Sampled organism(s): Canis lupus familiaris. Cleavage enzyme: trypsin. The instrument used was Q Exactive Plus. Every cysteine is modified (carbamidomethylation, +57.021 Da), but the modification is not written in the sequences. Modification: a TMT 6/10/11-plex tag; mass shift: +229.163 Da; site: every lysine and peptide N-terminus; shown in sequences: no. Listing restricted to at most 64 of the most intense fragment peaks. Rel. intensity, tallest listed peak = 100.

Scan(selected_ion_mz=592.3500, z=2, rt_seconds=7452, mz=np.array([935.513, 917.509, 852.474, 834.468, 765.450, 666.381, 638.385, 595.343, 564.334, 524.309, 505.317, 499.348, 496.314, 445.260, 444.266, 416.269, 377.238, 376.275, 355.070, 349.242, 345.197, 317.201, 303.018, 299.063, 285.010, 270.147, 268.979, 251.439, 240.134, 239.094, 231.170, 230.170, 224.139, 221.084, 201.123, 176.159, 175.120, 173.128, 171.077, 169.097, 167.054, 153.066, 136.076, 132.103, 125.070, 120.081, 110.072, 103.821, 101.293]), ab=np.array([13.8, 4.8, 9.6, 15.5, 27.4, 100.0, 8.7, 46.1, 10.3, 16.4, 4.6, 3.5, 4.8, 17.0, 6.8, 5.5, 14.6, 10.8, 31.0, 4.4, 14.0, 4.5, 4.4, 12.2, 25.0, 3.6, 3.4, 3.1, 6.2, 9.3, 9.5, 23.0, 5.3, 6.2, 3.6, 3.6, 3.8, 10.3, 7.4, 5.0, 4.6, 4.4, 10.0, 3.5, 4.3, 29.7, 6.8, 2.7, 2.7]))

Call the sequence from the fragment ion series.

The precursor appears at m/z 592.3500 with charge 2+; its neutral mass is 1182.685 Da.

b ladder, read from the N-terminal end, beginning with a proton (1.007):
b1 377.238: +376.231 = F with the terminal +229.16
b2 524.309: +147.071 = F
b3 595.343: +71.034 = A
b4 666.381: +71.038 = A
b5 765.450: +99.069 = V
b6 852.474: +87.024 = S
MH+ minus water minus the last b ion: 313.21 = a gap, left open

Reading, N- to C-terminus: FFAAVS<313.21> (unresolved stretches are given as masses).

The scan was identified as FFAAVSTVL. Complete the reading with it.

The gap of 313.21 is TVL, calculated 313.200.
Its calculated mass is 1182.685 Da, and the precursor gives 1182.685.

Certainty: almost certain, 99%
Ions assigned: 666.381 b4, 595.343 b3, 120.081 Imm-F, 765.450 b5, 230.170 intact tag, 524.309 b2, 834.468 b6-H2O, 377.238 b1, 935.513 b7-H2O, 173.128 internal TV-CO, 852.474 b6, 231.170 y2, 638.385 a4, 496.314 a2, 349.242 a1, 201.123 internal TV, 132.103 y1